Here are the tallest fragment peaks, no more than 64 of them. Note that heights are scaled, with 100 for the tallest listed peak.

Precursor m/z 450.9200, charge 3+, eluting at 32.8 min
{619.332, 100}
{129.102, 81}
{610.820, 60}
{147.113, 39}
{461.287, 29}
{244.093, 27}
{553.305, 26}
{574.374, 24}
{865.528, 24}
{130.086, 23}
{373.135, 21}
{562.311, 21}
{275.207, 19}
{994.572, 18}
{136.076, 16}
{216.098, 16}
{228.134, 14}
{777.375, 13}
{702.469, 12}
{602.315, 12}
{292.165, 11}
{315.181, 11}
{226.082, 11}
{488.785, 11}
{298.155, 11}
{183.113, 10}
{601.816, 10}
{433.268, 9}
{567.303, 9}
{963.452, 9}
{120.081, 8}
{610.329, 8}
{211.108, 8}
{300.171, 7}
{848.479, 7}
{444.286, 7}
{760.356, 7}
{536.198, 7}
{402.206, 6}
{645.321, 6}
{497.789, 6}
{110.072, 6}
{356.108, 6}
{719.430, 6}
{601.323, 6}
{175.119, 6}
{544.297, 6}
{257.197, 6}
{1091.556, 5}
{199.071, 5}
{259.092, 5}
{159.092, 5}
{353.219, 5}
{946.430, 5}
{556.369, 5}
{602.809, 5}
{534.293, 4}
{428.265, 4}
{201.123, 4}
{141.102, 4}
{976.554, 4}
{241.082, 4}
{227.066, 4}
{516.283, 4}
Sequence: INEEYKIWKK
Match confidence: 99%
Also possible: n/a
Error: +2.8 ppm
Explained intensity: 80%
Precursor neutral mass: 1349.738 Da
Order not fixed by the main ion series: none
Peak identities: 129.102 = y1-H2O, 130.086 = y1-NH3, 136.076 = immonium Y, 147.113 = y1, 159.092 = immonium W, 211.108 = b2-NH3, 216.098 = int. NE-CO, 226.082 = int. NE-H2O, 228.134 = b2, 241.082 = int. EE-H2O, 244.093 = int. NE, 257.197 = y2-H2O, 259.092 = int. EE, 275.207 = y2, 292.165 = int. YK, 300.171 = int. IW, 315.181 = int. WK, 373.135 = int. NEE, 428.265 = int. KIW, 433.268 = y6 2+, 461.287 = y3, 488.785 = y7-H2O 2+, 497.789 = y7 2+, 534.293 = int. EYKI, 536.198 = int. NEEY, 553.305 = y8-H2O 2+, 562.311 = y8 2+, 574.374 = y4, 610.329 = y9-H2O 2+, 610.820 = y9-NH3 2+, 619.332 = y9 2+, 702.469 = y5, 760.356 = b6-NH3, 777.375 = b6, 865.528 = y6, 976.554 = y7-H2O, 994.572 = y7

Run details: Organism: Homo sapiens. Fragmentation was carried out by HCD.